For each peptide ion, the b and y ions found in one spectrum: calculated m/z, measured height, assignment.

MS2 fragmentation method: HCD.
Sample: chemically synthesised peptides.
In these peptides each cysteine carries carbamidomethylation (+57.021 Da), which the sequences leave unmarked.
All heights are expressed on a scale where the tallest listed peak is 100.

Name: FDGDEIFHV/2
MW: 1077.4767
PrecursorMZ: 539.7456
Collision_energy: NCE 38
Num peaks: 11
118.086 3 y1
255.145 100 y2
263.103 21 b2
320.124 4 b3
402.214 37 y3
435.151 4 b4
515.298 5 y4
644.340 5 y5
759.367 3 y6
816.389 11 y7
931.416 8 y8

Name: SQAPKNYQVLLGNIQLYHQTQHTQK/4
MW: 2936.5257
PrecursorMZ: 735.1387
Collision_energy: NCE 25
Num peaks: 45
147.113 1 y1
216.098 36 b2
275.171 1 y2
287.135 21 b3
376.219 2 y3
384.188 1 b4
395.198 2 b7 2+
459.227 39 b8 2+
504.254 2 y8 2+
508.762 55 b9 2+
513.278 2 y4
565.304 27 b10 2+
565.957 1 y14 3+
585.786 2 y9 2+
603.652 9 y15 3+
621.846 7 b11 2+
626.326 1 b6
641.337 7 y5
641.346 7 y16 3+
642.328 4 y10 2+
650.356 1 b12 2+
674.369 3 y17 3+
706.357 9 y11 2+
742.384 2 y6
762.900 5 y12 2+
763.920 4 b14 2+
789.389 4 b7
819.921 15 y13 2+
848.432 100 y14 2+
852.122 2 y21 3+
870.443 2 y7
884.473 18 y22 3+
884.491 18 b16 2+
888.461 1 b23 3+
904.974 65 y15 2+
908.152 25 y23 3+
917.448 18 b8
961.516 37 y16 2+
1007.502 3 y8
1011.050 14 y17 2+
1016.516 15 b9
1075.079 1 y18 2+
1129.600 6 b10
1170.565 1 y9
1213.632 1 y20 2+

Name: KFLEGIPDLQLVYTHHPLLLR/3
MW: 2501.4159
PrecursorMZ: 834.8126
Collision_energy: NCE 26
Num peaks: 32
175.119 10 y1
276.171 12 b2
374.745 5 y6 2+
389.255 7 b3
443.275 5 y7 2+
518.297 6 b4
575.319 13 b5
575.330 13 y9 2+
611.424 34 y5
624.864 4 y10 2+
677.392 4 b12 2+
688.403 32 b6
748.483 20 y6
801.978 8 y13 2+
885.542 7 y7
900.483 8 b8
908.017 100 y15 2+
946.507 17 b16 2+
964.559 4 y16 2+
986.589 11 y8
993.070 28 y17 2+
1013.567 3 b9
1057.591 24 y18 2+
1114.134 23 y19 2+
1141.625 7 b10
1149.653 16 y9
1187.668 17 y20 2+
1248.721 7 y10
1254.709 6 b11
1361.805 4 y11
1617.889 4 b14
1815.028 6 y15

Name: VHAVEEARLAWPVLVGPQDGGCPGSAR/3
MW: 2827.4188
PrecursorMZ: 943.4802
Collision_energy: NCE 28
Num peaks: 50
175.119 3 y1
237.135 55 b2
246.156 2 y2
308.172 28 b3
333.188 2 y3
390.210 2 y4
407.240 9 b4
446.735 2 b8 2+
487.262 25 y5
503.277 3 b9 2+
536.283 4 b5
538.796 19 b10 2+
551.241 53 y11 2+
579.751 31 y12 2+
629.286 12 y13 2+
631.836 45 b11 2+
647.293 4 y6
665.325 4 b6
680.362 47 b12 2+
685.828 8 y14 2+
704.314 6 y7
729.896 64 b13 2+
736.362 2 b7
761.336 39 y8
783.888 12 y16 2+
786.438 37 b14 2+
835.972 16 b15 2+
864.483 10 b16 2+
876.363 22 y9
876.928 6 y17 2+
892.464 3 b8
1004.421 6 y10
1047.039 2 y20 2+
1076.585 29 b10
1082.558 5 y21 2+
1101.474 51 y11
1147.079 5 y22 2+
1158.496 100 y12
1211.600 9 y23 2+
1257.564 35 y13
1261.134 12 y24 2+
1262.664 48 b11
1296.653 38 y25 2+
1370.648 15 y14
1458.785 10 b13
1469.717 3 y15
1566.769 9 y16
1571.869 10 b14
1670.938 12 b15
1727.959 9 b16

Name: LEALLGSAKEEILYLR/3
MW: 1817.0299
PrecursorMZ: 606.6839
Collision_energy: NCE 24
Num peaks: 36
175.119 1 y1
243.134 27 b2
282.679 1 y4 2+
288.203 1 y2
314.171 15 b3
339.221 1 y5 2+
427.255 9 b4
442.266 1 b9 2+
451.266 6 y3
506.787 1 b10 2+
532.311 1 y8 2+
540.339 4 b5
564.350 8 y4
567.830 2 y9 2+
571.309 4 b11 2+
597.361 1 b6
611.346 4 y10 2+
627.851 2 b12 2+
639.856 49 y11 2+
677.434 3 y5
684.393 1 b7
696.398 40 y12 2+
752.940 20 y13 2+
755.430 1 b8
765.924 1 b14 2+
788.459 100 y14 2+
806.477 2 y6
852.980 21 y15 2+
883.525 1 b9
935.520 3 y7
1012.567 1 b10
1063.615 1 y8
1134.652 1 y9
1141.610 3 b11
1254.694 1 b12
1278.705 1 y11

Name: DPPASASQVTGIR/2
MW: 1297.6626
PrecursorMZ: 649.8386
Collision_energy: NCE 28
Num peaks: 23
175.119 4 y1
213.087 32 b2
288.203 1 y2
310.140 15 b3
345.224 6 y3
381.177 15 b4
446.272 10 y4
468.209 5 b5
539.246 7 b6
543.799 49 y11 2+
545.341 6 y5
592.325 47 y12 2+
626.278 2 b7
673.399 6 y6
754.337 2 b8
760.431 24 y7
831.468 21 y8
853.405 3 b9
918.500 40 y9
954.453 2 b10
989.537 23 y10
1086.590 100 y11
1124.558 2 b12

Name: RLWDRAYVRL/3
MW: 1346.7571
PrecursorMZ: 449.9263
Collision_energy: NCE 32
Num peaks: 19
132.102 35 y1
228.640 2 b3 2+
270.192 20 b2
275.671 3 y4 2+
288.203 7 y2
364.204 40 b5 2+
387.271 32 y3
389.240 100 y6 2+
399.722 14 b6 2+
446.754 5 y7 2+
456.272 26 b3
481.254 49 b7 2+
530.788 36 b8 2+
539.793 90 y8 2+
550.335 44 y4
571.299 92 b4
596.335 42 y9 2+
608.839 2 b9 2+
621.372 43 y5

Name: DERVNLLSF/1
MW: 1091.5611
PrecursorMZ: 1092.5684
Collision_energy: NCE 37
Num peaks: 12
166.086 6 y1
245.077 57 b2
253.118 9 y2
366.202 4 y3
401.178 50 b3
500.246 5 b4
614.289 17 b5
727.373 10 b6
840.457 12 b7
848.499 26 y7
927.489 12 b8
977.541 100 y8

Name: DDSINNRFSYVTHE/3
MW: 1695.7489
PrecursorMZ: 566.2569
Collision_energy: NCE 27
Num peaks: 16
148.060 25 y1
231.061 32 b2
285.119 18 y2
318.093 16 b3
386.167 14 y3
485.235 7 y4
519.754 4 y8 2+
576.775 11 y9 2+
633.797 100 y10 2+
648.299 9 y5
690.339 40 y11 2+
733.855 88 y12 2+
735.331 8 y6
791.368 7 y13 2+
815.364 3 b7
882.399 3 y7

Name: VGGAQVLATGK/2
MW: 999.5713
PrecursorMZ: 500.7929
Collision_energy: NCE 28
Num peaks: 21
147.113 14 y1
157.097 35 b2
204.134 18 y2
214.119 21 b3
285.156 19 b4
305.182 22 y3
358.719 8 y7 2+
376.219 31 y4
394.237 4 y8 2+
413.214 16 b5
422.748 5 y9 2+
451.259 14 y10 2+
489.303 44 y5
512.283 9 b6
588.372 47 y6
625.367 7 b7
696.404 3 b8
716.430 47 y7
787.467 12 y8
844.489 50 y9
901.510 100 y10